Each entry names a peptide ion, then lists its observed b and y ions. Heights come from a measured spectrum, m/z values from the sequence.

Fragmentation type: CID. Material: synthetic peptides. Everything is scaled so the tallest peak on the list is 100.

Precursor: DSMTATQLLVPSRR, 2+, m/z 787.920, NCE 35
331.2201	1	y2
334.1067	1	b3
418.2521	1	y3
435.1544	1	b4
484.8036	1	y8^2+
506.1915	1	b5
515.3049	6	y4
535.3275	1	y9^2+
570.8460	3	y10^2+
607.2392	1	b6
614.3733	2	y5
621.3699	2	y11^2+
686.8901	2	y12^2+
727.4573	2	y6
730.4061	100	y13^2+
735.2978	6	b7
840.5414	2	y7
848.3818	2	b8
961.4659	1	b9
968.6000	1	y8
1060.5343	2	b10
1069.6477	1	y9
1140.6848	1	y10
1157.5870	1	b11
1241.7324	1	y11
1244.6191	1	b12
1372.7729	1	y12
1400.7202	3	b13

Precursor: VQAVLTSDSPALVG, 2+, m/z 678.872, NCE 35
228.1343	3	b2
288.1918	1	y3
299.1714	6	b3
359.2289	1	y4
398.2398	14	b4
456.2816	15	y5
511.3239	34	b5
543.3137	13	y6
612.3715	100	b6
658.3406	10	y7
699.4036	6	b7
745.3727	63	y8
814.4305	21	b8
846.4203	26	y9
901.4625	12	b9
959.5044	15	y10
998.5153	2	b10
1058.5729	4	y11
1069.5524	20	b11
1129.6100	4	y12
1182.6365	78	b12
1257.6685	1	y13
1281.7048	1	b13

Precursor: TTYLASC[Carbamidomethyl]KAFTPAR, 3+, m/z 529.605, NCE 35
172.1080	1	y3^2+
175.1190	4	y1
203.1026	8	b2
222.6319	1	y4^2+
246.1561	1	y2
296.1661	1	y5^2+
343.2088	7	y3
366.1660	3	b3
395.7321	1	y7^2+
444.2565	9	y4
463.2260	3	b8^2+
475.7475	3	y8^2+
479.2500	4	b4
498.7446	10	b9^2+
519.2635	17	y9^2+
550.2871	4	b5
554.7820	16	y10^2+
572.2788	5	b10^2+
591.3250	9	y5
611.3240	24	y11^2+
622.8026	4	b11^2+
637.3192	1	b6
662.3621	20	y6
671.3290	1	b12^2+
692.8557	100	y12^2+
706.8476	1	b13^2+
743.3796	3	y13^2+
790.4570	1	y7
797.3498	1	b7
925.4448	1	b8
996.4819	2	b9
1143.5503	1	b10
1244.5980	1	b11